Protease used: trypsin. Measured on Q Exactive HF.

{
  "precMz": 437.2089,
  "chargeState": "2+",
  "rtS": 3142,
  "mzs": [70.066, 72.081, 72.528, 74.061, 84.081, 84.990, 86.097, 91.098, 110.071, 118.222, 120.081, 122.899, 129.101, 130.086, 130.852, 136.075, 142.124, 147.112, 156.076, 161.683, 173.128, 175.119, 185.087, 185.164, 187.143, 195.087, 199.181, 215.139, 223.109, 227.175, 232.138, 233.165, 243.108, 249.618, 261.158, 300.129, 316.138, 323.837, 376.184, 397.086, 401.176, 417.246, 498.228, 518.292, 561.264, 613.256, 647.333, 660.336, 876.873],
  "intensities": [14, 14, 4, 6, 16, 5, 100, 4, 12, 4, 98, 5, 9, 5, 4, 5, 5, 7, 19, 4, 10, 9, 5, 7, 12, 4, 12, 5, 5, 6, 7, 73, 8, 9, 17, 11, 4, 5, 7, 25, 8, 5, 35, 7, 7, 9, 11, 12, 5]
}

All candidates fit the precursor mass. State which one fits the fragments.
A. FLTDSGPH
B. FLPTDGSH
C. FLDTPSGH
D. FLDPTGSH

Chosen: D (FLDPTGSH). Ion matches (b and y): 3 for A, 5 for B, 7 for C and 9 for D.

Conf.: 99%
Peak identities: immonium P (70.066) | immonium T (74.061) | immonium L/I (86.097) | immonium H (110.071) | immonium F (120.081) | y1 (156.076) | a2 (233.165) | y2 (243.108) | y5²⁺ (249.618) | b2 (261.158) | y3 (300.129) | b3 (376.184) | y4 (401.176) | y5 (498.228) | y6 (613.256)